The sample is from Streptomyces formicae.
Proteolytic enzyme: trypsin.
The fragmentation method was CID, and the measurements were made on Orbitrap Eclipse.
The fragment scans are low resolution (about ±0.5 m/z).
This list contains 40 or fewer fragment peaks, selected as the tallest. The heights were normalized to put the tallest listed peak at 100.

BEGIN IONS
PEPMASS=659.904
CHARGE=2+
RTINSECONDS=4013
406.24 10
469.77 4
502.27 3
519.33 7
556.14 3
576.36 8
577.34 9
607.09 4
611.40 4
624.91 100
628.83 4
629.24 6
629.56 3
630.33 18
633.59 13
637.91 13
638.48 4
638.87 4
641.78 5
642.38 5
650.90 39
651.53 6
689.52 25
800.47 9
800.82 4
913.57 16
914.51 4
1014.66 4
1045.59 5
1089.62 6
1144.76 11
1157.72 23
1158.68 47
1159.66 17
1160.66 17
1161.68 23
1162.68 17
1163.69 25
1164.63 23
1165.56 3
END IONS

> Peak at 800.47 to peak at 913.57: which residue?
Peak-to-peak difference 113.10; matches leucine or isoleucine (L/I), residue mass 113.08.

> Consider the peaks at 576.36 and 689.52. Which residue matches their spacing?
The step is 113.16; leucine or isoleucine (L/I) has residue mass 113.08 and matches it.

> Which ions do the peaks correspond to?
mz,ion
630.33,y6
800.47,y8
913.57,y9
406.24,b1
519.33,b2
576.36,b3
689.52,b4
1045.59,b8
1144.76,b9
650.90,precursor-H2O++
914.51,y9 iso1

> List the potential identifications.
[TMTpro]-TLGLPTSAVR [99%]

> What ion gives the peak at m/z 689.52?
m/z 689.52 is due to b4, that is, the first 4 residues (TLGL), charge 1+.

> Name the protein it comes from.
LytR/CpsA/Psr regulator C-terminal domain-containing protein (KY5_2700c, A0A291Q845), residues 560 to 569.